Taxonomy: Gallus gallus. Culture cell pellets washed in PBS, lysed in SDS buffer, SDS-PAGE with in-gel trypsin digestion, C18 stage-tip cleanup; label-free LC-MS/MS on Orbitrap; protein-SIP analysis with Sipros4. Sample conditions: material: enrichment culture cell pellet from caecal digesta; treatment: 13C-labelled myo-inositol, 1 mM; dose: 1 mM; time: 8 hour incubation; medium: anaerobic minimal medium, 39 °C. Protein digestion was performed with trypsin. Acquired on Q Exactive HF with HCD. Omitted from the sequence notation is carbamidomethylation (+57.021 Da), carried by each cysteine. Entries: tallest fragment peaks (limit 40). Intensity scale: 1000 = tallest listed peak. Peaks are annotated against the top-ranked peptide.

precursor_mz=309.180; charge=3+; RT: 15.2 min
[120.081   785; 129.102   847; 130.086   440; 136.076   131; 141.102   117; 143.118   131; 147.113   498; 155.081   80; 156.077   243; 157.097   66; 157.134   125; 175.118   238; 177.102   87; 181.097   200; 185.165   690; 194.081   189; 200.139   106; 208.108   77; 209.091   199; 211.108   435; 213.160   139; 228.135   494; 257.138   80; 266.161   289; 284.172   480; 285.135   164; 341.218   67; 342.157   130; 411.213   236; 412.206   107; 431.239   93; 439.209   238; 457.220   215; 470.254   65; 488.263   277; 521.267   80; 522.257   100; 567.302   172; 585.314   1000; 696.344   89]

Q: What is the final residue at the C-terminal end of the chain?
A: Lysine, K.

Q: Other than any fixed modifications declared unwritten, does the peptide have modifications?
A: The answer is no.

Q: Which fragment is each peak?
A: y1 = 147.113; y2 = 284.172; y3 = 431.239; y4 = 488.263; y5 = 585.314; b2 = 213.160; b3 = 341.218; y1-H2O = 129.102; y1-NH3 = 130.086; y2-H2O = 266.161; y4-H2O = 470.254; y6-NH3 = 696.344; a2 = 185.165; int(PG) = 155.081; int(VQ-CO) = 200.139; int(VQ) = 228.135; int(FH-CO) = 257.138; int(FH) = 285.135; int(GFH) = 342.157; int(PGFH) = 439.209; Imm-F = 120.081

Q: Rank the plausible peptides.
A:
1) IVQPGFHK (99%)